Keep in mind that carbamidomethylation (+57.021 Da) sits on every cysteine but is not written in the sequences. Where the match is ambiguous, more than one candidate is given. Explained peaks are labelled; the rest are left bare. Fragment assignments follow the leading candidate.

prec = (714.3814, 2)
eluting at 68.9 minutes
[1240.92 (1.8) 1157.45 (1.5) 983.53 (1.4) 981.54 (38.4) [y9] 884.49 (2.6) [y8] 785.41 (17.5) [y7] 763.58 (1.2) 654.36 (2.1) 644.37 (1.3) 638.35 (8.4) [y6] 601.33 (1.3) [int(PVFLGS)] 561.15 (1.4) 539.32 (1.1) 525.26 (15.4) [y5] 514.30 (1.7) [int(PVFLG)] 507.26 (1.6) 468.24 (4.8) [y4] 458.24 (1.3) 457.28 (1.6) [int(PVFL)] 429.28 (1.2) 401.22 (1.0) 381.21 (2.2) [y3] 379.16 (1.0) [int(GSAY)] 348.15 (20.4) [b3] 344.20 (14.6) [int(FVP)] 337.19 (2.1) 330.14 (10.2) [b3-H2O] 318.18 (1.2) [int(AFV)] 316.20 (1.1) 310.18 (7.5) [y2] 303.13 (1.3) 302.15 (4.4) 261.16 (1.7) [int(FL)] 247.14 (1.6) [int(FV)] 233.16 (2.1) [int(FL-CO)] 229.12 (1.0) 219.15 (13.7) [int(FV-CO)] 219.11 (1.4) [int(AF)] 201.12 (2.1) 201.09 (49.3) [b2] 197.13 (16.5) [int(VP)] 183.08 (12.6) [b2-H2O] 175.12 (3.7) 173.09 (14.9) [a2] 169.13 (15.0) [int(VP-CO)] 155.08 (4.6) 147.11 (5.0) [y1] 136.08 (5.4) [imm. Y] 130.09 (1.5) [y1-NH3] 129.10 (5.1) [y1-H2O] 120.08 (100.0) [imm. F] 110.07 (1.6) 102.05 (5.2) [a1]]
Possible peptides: {"EAFVPVFLGSAYK": "confident, 99%"}
Modified residues: none; Elemental formula: C70H102N14O18; Mass error: -1.0 ppm; Explained intensity: 91%; Cleavages seen: 11 of 12; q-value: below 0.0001; Precursor neutral mass: 1426.748 Da; Order not shown by the fragments: E1-A2

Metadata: Sample conditions: material: cell pellet. The peptides result from digestion with trypsin. What were the spectra measured on? Q Exactive.